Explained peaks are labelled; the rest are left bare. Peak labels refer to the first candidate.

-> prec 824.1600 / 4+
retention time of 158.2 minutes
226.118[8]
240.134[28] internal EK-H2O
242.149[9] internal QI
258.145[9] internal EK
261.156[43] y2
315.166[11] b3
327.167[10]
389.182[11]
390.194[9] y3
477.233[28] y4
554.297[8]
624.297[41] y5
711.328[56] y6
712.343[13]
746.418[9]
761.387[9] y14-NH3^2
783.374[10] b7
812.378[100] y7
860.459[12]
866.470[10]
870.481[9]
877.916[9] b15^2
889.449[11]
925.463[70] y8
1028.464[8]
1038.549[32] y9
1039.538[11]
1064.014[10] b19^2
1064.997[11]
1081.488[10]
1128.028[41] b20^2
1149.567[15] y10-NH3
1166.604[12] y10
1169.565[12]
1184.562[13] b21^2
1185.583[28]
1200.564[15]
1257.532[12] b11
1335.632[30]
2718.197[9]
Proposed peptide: AKDYPAHTEEDKQIQTEAAQLLTSFSEKN at M+1
Chance of being right: 0.90
Also possible: none found
Elemental formula: C142H222N38O52
Calculated monoisotopic mass: 3291.5895 Da
Explained intensity: 70%
Bond coverage: 13 of 28

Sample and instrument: Sample species: Homo sapiens. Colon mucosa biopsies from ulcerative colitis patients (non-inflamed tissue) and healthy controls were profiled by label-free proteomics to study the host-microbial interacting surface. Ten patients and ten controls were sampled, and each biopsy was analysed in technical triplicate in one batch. Conditions of this sample: material: colon mucosa biopsy (sigmoid); clinical group: healthy control; method: nanoLC C18, Q Exactive Plus, positive DDA, label-free. Fragmentation was done with HCD.